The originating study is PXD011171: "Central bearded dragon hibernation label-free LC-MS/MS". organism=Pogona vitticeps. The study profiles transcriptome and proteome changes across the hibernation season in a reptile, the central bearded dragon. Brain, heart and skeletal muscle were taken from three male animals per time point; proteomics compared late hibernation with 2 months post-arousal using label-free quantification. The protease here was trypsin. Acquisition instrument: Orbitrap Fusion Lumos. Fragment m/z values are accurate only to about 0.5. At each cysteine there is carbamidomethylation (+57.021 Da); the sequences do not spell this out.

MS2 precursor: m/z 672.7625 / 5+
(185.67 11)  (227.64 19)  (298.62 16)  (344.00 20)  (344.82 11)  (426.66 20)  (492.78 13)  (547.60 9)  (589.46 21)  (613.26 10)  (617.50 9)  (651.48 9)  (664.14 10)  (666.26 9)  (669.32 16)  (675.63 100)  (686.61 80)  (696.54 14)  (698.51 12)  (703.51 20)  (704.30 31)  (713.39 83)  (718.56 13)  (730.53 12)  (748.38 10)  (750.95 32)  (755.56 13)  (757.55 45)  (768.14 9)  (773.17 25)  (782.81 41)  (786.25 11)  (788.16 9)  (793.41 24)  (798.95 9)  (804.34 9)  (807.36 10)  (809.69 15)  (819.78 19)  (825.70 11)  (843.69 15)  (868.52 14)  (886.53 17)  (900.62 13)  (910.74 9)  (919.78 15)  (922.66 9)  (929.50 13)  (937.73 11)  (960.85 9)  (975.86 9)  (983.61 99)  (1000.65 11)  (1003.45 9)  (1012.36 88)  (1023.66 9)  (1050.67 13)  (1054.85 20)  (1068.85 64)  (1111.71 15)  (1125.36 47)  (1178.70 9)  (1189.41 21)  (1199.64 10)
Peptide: GKSQQLTVSAAQKPRPSSGNLLQPEAPYGPPR
Estimated confidence: fairly confident, 90%
Chemical formula: C146H239N45O46
Calculated monoisotopic mass: 3358.7746 Da
Precursor mass error: +0.5 ppm
Share of listed intensity explained: 39%
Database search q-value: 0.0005
Taxon: Pogona vitticeps
Observed mass: 3358.776 Da
Fragment assignments: 589.46: y5, 686.61: y6, 344.00: y6^2, 757.55: y7, 886.53: y8, 983.61: y9, 1111.71: y10, 1000.65: b10, 1012.36: b20^2, 1068.85: b21^2, 1125.36: b22^2, 1189.41: b23^2, 868.52: y8-H2O